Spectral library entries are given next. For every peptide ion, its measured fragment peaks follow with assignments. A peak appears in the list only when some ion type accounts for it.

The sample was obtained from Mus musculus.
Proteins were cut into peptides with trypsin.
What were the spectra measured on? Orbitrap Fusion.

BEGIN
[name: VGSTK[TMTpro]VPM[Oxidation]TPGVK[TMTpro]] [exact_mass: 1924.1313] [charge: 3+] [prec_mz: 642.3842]
M/Z, Intensity, Annotation
704.4647, 100, y4
451.3213, 63, y1
305.2153, 52, whole tag
777.4816, 49, b5
607.4131, 26, y3
805.5129, 24, y5
848.5532, 22, a6
985.6029, 21, y7-CH4SO
532.3795, 19, y2-H2O
550.3890, 17, y2
749.4847, 13, a5
352.7355, 13, y4++
678.4109, 13, int GSTK[TMTpro]
346.1439, 12, int PM[Oxidation]T
157.0975, 11, b2
876.5480, 10, b6
787.5041, 9, y5-H2O
1049.6001, 9, y7
621.3906, 9, int STK[TMTpro]
254.1502, 8, int PGV
328.1343, 7, int PM[Oxidation]T-H2O
END
Estimated confidence: 0.98

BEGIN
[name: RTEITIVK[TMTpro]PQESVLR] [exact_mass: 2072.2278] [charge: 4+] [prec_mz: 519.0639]
M/Z, Intensity, Annotation
828.4597, 100, y7
305.2153, 86, whole tag
601.3328, 62, b5
686.4219, 57, a6
714.4169, 55, b6
583.3223, 50, b5-H2O
623.3978, 50, b8++
731.4069, 48, y6
603.3474, 40, y5
474.3051, 37, y4
387.2001, 35, b3
414.7336, 28, y7++
175.1193, 24, y1
500.2843, 23, b4
714.3758, 19, y6-NH3
226.1186, 18, int PQ
630.8871, 12, y8++
158.0924, 11, y1-NH3
573.3403, 11, a5
532.3796, 10, int VK[TMTpro]
END
Estimated confidence: 0.99

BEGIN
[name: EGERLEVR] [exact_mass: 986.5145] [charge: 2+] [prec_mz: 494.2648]
M/Z, Intensity, Annotation
274.1883, 100, y2
175.1194, 79, y1
714.3439, 58, b6
516.3160, 45, y4
403.2321, 33, y3
429.7451, 29, y7++
655.3918, 25, y5-NH3
686.3489, 23, a6
485.2612, 18, precursor-H2O++
585.3016, 17, b5
112.0871, 16, Imm-R-NH3
841.4569, 15, y7-NH3
169.0613, 14, b2-H2O
472.2166, 14, b4
696.3337, 12, b6-H2O
557.3068, 12, a5
784.4319, 11, y6-NH3
158.0928, 11, y1-NH3
257.1614, 10, y2-NH3
385.2202, 9, y3-H2O
187.0716, 8, b2
159.0770, 8, a2
END
Estimated confidence: 0.99